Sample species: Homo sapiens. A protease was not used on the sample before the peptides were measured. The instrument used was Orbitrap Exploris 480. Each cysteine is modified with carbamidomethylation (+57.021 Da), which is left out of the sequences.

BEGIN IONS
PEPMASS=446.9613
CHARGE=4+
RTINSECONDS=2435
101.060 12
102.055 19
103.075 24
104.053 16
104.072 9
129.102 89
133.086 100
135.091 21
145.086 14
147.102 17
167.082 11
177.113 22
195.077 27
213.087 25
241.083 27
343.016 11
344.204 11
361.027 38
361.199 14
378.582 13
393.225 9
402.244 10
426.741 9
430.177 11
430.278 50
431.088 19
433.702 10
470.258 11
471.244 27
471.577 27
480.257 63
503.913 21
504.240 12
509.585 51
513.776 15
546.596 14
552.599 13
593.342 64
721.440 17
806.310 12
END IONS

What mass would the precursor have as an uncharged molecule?
1783.816 Da; that is (m/z − 1.00728) times 4.

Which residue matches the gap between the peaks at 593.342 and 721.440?
The separation is 128.098, consistent with lysine (K) at residue mass 128.095.

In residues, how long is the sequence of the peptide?
15 residues in total.

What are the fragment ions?
a1 = 102.055, imm M = 104.053, b2-H2O = 241.083, y3 = 393.225, y7²⁺ = 426.741, y8²⁺ = 470.258, y12³⁺ = 471.244, y12³⁺ iso1 = 471.577, y4 = 480.257, y13³⁺ = 509.585, y9²⁺ = 513.776, y14³⁺ = 552.599, y5 = 593.342, y6 = 721.440

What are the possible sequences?
1. EEDNRDSSMKLSFRA: confident

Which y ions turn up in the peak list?
y3, y4, y5, y6, y7, y8, y9, y12, y13 and y14.

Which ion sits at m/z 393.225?
m/z 393.225, ion y3, the last 3 residues (FRA), charge 1+.

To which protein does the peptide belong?
Chromogranin-A (CHGA, P10645), residues 364 to 378.

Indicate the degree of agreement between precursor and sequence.
The calculated value is m/z 446.9613, and the resulting error is +0.1 ppm.